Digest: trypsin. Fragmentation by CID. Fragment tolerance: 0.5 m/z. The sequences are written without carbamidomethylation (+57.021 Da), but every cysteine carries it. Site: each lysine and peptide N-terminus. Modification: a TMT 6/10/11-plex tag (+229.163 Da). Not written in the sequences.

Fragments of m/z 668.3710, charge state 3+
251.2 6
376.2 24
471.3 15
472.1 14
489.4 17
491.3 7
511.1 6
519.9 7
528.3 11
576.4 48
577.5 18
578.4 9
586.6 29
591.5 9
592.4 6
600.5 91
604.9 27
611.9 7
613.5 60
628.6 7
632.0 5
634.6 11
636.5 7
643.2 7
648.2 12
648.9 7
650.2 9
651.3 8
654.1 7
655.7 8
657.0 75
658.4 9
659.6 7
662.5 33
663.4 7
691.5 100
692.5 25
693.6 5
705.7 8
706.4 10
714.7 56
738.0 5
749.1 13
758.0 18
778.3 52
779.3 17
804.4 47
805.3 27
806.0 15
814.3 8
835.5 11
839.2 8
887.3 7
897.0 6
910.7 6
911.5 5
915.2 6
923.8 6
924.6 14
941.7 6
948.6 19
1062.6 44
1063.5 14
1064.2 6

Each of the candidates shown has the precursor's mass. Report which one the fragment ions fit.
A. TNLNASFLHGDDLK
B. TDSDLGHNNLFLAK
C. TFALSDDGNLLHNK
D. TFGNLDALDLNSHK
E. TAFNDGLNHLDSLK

E, sequence TAFNDGLNHLDSLK. Matched b and y ions stand at 6 for A, 6 for B, 4 for C, 8 for D and 19 for E.

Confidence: confident
Peak labels: 376.2 -> y(1); 471.3 -> y(2)-H2O or y(6)(2+); 489.4 -> y(2); 528.3 -> y(7)(2+); 576.4 -> y(3); 577.5 -> y(3) M+1; 591.5 -> b(9)-H2O(2+); 600.5 -> b(9)(2+); 613.5 -> y(9)(2+); 657.0 -> b(10)(2+); 662.5 -> p-H2O(3+); 691.5 -> y(4); 692.5 -> y(4) M+1; 714.7 -> b(11)(2+); 749.1 -> b(12)-H2O(2+); 758.0 -> b(12)(2+); 778.3 -> b(5); 779.3 -> b(5) M+1; 804.4 -> y(5); 805.3 -> y(5) M+1; 814.3 -> b(13)(2+); 835.5 -> b(6); 924.6 -> y(6)-NH3; 941.7 -> y(6); 948.6 -> b(7); 1062.6 -> b(8); 1063.5 -> b(8) M+1